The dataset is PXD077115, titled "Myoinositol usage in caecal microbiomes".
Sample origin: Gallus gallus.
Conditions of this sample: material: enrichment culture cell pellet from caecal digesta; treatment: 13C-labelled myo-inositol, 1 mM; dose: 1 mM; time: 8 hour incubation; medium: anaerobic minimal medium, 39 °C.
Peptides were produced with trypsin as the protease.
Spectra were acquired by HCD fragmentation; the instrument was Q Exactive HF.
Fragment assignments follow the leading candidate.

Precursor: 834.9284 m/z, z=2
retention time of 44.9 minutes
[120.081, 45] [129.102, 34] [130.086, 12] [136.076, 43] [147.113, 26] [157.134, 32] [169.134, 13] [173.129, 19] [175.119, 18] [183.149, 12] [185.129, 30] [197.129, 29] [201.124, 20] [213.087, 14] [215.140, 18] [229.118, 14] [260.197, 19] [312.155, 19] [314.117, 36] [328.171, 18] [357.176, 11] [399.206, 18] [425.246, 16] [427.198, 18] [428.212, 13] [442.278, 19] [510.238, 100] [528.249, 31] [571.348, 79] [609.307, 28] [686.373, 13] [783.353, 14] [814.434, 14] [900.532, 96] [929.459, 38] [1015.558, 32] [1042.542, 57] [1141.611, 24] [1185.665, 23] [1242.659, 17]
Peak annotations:
147.113	y1
260.197	y2
571.348	y5
686.373	y6
814.434	y7
929.459	y8
1042.542	y9
1141.611	y10
1242.659	y11
314.117	b3
427.198	b4
528.249	b5
129.102	y1-H2O
130.086	y1-NH3
399.206	y7-NH3^2+
510.238	b5-H2O
609.307	b6-H2O
173.129	internal TV-CO
197.129	internal LT-H2O
201.124	internal TV
213.087	internal DP
215.140	internal LT
229.118	internal LD
312.155	internal PDV
357.176	internal LDQ
Leading candidate: (-17.03)-QAMLTVLDQDPDVLK
Certainty: 99%
PTMs: cyclisation to pyroglutamate on the N-terminus; Molecular formula: C73H121N17O25S; Intensity explained: 63%; From protein: Meprin A subunit (MEP1A, A0A8V0XT72); Position in protein: 510-524; Protein's organism: Gallus gallus; Precursor neutral mass: 1667.842 Da; Order not fixed by the main ion series: Q1-M3, P11-V13